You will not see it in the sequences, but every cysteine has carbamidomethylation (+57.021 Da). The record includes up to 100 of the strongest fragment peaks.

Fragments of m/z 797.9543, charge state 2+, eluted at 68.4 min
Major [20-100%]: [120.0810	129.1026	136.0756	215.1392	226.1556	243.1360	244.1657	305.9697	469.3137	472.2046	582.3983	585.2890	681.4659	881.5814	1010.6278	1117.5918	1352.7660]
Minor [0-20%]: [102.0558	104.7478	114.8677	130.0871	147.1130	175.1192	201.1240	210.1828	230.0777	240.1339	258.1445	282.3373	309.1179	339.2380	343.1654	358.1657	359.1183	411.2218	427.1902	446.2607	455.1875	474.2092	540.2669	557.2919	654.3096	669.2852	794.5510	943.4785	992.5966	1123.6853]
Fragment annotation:
147.1130 y1
244.1657 y2
469.3137 y4
582.3983 y5
681.4659 y6
794.5510 y7
881.5814 y8
1010.6278 y9
243.1360 b2
358.1657 b3
472.2046 b4
585.2890 b5
129.1026 y1-H2O
130.0871 y1-NH3
226.1556 y2-H2O
215.1392 a2
557.2919 a5
201.1240 int(SI)
230.0777 int(DN)
339.2380 int(LPK)
359.1183 int(EDN)
102.0558 imm(E)
Possible identities:
  IEDNLESIVLPKPK - high, 99%
Mods: none | Chemical formula: C72H123N17O23 | Share of listed intensity explained: 73% | Bond coverage: 11 of 13 | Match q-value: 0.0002 | From protein: Allophanate hydrolase subunit 1 (CD630_13860, Q18BQ8) | Residues: 76-89 | Taxon: Clostridioides difficile | Neutral mass: 1593.894 Da

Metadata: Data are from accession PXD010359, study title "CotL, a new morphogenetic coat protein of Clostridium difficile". The material is from Clostridioides difficile 630. Sample details: strain: 630; material: spores; extract: total spore proteins, urea 8 M. The proteins underwent trypsin digestion. The measurements used Q Exactive HF as the mass spectrometer and HCD for fragmentation.